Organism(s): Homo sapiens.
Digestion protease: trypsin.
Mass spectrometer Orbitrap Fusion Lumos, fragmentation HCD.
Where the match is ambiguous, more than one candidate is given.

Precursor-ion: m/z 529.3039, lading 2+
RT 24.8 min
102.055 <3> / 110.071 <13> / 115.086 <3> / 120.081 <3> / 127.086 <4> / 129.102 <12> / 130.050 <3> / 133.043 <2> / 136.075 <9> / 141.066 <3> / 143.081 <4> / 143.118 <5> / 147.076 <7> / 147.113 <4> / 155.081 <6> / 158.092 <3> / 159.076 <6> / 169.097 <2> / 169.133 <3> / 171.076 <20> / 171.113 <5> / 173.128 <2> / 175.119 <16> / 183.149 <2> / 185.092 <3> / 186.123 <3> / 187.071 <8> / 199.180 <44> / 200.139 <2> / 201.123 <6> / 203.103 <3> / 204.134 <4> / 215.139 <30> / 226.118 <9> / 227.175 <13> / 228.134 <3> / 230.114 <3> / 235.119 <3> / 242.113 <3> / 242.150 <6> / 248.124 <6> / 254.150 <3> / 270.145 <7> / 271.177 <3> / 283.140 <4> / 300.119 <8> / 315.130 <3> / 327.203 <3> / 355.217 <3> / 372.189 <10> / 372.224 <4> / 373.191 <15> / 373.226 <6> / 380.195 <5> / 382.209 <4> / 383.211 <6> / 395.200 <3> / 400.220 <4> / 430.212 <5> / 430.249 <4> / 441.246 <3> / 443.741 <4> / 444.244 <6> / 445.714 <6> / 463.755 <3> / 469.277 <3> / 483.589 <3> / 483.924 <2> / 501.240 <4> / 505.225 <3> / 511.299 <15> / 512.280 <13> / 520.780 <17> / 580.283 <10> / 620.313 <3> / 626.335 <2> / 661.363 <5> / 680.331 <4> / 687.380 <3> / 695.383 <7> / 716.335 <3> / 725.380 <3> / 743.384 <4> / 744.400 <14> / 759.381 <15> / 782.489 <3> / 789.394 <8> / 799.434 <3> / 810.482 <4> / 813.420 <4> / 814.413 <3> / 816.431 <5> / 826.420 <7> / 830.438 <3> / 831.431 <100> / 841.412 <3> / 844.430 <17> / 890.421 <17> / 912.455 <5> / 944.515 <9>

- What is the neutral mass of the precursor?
  In daltons, 1056.593, from (m/z − 1.00728) × 2.

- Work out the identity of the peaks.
  147.076 [y1] | 248.124 [y2] | 444.244 [y4] | 687.380 [y6] | 744.400 [y7] | 831.431 [y8] | 944.515 [y9] | 227.175 [b2] | 810.482 [b8] | 130.050 [y1-NH3] | 230.114 [y2-H2O] | 813.420 [y8-H2O] | 814.413 [y8-NH3] | 463.755 [y9-H2O²⁺] | 199.180 [a2] | 782.489 [a8]

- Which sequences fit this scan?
    LLSGSRPVTQ 0.99